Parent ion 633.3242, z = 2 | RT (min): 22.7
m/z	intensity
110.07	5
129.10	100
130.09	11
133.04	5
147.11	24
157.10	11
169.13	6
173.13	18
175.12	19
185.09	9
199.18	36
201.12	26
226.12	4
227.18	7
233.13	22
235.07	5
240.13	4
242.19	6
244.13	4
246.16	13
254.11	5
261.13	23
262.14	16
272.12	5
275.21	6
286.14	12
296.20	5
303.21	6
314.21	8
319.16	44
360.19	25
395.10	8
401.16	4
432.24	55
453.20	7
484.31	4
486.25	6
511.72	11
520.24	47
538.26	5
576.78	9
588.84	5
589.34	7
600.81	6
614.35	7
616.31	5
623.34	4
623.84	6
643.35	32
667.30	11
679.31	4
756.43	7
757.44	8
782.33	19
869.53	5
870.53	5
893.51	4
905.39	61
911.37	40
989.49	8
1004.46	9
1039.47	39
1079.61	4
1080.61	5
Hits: {"LIKEDEYEAR": "99%"}
Mods: none
Elemental formula: C55H88N14O20
Calculated monoisotopic mass: 1264.6299 Da
Error: +3.1 ppm
Explained intensity: 28%
Bond coverage: 8 of 9
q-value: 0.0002
Protein: Tyrosine-protein kinase (100122717, A0A7M7GDP3)
Protein's organism: Nasonia vitripennis
Labelled peaks: 175.12 is y1 +R, 246.16 is y2 +A, 538.26 is y4 +YE, 667.30 is y5 +E, 782.33 is y6 +D, 911.37 is y7 +E, 1039.47 is y8 +K, 520.24 is y8++, 576.78 is y9++ +I, 227.18 is b2 +LI, 484.31 is b4 +KE, 511.72 is y8-NH3++, 199.18 is a2, 486.25 is int IKED

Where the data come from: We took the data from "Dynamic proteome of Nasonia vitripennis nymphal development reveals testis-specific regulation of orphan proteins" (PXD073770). This sample is of Nasonia vitripennis origin. Proteins were digested with trypsin. Instrument used: Q Exactive HF.